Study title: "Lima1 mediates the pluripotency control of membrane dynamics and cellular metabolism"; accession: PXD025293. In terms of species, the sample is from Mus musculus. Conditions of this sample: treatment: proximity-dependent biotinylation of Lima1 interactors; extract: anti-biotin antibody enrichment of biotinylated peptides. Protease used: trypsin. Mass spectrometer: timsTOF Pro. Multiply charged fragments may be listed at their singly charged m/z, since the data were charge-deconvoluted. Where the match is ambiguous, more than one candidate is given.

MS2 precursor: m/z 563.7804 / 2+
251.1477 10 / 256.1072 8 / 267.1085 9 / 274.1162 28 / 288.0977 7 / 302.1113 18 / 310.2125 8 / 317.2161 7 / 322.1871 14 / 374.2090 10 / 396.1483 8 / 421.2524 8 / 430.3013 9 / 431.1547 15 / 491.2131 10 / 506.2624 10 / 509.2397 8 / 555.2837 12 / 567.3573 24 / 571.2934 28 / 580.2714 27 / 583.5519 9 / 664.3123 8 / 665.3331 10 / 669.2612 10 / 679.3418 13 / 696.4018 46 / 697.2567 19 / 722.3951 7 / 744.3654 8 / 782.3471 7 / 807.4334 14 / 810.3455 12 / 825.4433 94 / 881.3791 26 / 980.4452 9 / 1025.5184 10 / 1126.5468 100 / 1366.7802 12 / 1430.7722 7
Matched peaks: 251.1477 internal HL | 267.1085 internal EH | 274.1162 a2 | 302.1113 b2 | 317.2161 y3 | 322.1871 internal HLA | 396.1483 internal EEH | 421.2524 internal HLAV | 430.3013 y4 | 431.1547 b3 | 506.2624 y8²⁺ | 567.3573 y5 | 669.2612 a5 | 696.4018 y6 | 697.2567 b5 | 782.3471 a6 | 807.4334 y7-H2O | 810.3455 b6 | 825.4433 y7 | 881.3791 b7 | 980.4452 b8 | 1126.5468 precursor
Peptide call: DWEEHLAVK - 99%
Formula: C51H75N13O16 | Explained intensity: 71% | Source protein: Heat shock protein HSP 90-alpha (Hsp90aa1, P07901) | Protein positions: 320-328 | Organism: Mus musculus | Neutral mass: 1125.546 Da | Termini: one end was not made by the enzyme | Residues the ladder does not order: none